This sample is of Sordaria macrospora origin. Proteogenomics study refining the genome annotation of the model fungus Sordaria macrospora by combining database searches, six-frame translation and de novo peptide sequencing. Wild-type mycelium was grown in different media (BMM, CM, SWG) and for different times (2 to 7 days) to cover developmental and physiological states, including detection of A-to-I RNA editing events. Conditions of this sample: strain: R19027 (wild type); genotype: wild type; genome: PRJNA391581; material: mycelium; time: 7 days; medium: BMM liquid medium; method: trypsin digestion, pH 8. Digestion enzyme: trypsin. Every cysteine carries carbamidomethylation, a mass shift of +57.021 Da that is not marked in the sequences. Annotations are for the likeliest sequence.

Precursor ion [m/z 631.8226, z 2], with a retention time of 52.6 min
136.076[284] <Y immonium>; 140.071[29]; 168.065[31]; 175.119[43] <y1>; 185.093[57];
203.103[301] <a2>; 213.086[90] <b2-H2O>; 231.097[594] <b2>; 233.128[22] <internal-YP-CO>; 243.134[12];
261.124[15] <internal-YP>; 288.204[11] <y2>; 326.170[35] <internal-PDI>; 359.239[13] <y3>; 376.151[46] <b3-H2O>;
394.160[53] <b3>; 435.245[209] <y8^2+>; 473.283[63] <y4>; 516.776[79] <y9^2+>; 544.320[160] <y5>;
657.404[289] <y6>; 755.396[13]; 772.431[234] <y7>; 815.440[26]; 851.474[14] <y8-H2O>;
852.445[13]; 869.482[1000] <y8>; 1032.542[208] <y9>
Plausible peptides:
- TEYPDIANALR (almost certain)
Molecular formula: C55H87N15O19
Monoisotopic mass: 1261.6303 Da
Explained intensity: 95%
Backbone bonds with an ion: 9 of 10
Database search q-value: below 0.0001
From protein: GST N-terminal domain-containing protein (SMACR_00542, A0A8S9A122)
Protein's organism: Sordaria macrospora
Neutral mass: 1261.631 Da
Peptide ends: one end was not made by the enzyme